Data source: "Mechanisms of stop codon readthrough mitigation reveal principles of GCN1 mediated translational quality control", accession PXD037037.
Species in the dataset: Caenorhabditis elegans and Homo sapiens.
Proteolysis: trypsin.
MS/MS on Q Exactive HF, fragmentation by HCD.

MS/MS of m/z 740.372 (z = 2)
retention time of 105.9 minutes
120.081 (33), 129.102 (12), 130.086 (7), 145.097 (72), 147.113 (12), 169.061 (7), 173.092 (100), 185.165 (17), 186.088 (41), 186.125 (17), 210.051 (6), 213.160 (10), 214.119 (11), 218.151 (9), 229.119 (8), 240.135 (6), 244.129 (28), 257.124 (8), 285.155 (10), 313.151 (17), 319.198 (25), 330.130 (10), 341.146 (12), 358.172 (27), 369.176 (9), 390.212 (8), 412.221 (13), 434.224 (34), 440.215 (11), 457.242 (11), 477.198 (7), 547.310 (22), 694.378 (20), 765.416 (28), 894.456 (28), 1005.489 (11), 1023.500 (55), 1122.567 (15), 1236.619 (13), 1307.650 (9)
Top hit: TAANVEEAFIDTAK
Probability: 99%
Modifications: none | Source protein: Ras-related protein Rab-2 (unc-108, A0A2C9C2Y0) | Position in protein: 161-174 | Protein's organism: Caenorhabditis elegans
Fragment annotation: 173.09: b2 | 145.10: a2 | 1023.50: y9 | 186.09: int(AN) | 434.22: y4 | 120.08: F immonium | 894.46: y8 | 244.13: b3 | 765.42: y7 | 358.17: b4 | 319.20: y3 | 547.31: y5 | 694.38: y6 | 186.13: int(NV-CO) | 1122.57: y10 | 1236.62: y11 | 147.11: y1 | 341.15: b4-NH3 | 129.10: y1-H2O | 440.22: b5-NH3 | 457.24: b5 | 214.12: int(NV) | 1005.49: y9-H2O | 285.16: int(ANV) | 330.13: int(EEA) | 218.15: y2 | 1307.65: y12 | 229.12: int(VE) | 257.12: int(AAN) | 130.09: y1-NH3 | 477.20: int(EEAF)